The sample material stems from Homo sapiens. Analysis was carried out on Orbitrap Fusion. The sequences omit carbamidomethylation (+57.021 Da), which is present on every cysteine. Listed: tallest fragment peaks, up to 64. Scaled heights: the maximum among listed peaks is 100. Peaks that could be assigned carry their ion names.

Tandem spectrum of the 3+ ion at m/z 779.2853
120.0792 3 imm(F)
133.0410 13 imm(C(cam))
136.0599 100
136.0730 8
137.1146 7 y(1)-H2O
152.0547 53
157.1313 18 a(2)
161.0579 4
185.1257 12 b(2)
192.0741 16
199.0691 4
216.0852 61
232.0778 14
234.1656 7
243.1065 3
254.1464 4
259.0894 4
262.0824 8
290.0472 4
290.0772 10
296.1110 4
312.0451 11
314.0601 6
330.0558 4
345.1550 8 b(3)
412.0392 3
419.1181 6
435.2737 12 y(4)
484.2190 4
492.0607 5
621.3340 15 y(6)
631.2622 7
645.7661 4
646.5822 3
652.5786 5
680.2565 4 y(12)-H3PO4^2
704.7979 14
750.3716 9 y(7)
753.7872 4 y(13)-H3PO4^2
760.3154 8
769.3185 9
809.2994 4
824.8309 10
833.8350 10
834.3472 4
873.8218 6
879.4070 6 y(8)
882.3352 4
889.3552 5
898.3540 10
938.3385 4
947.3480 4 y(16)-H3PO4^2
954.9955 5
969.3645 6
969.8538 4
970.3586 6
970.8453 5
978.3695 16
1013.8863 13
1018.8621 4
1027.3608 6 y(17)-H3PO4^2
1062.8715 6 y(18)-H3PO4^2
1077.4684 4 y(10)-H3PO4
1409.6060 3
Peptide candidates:
1) IACEEEFS[+79.9663]DS[+79.9663]EEEGEGGR[+10.0083]K[+8.0142], 99%
PTMs: phosphorylation on S8, phosphorylation on S10, a heavy SILAC label on R18 and a heavy SILAC label on K19
Mass error: -0.6 ppm
Bonds covered: 6 of 18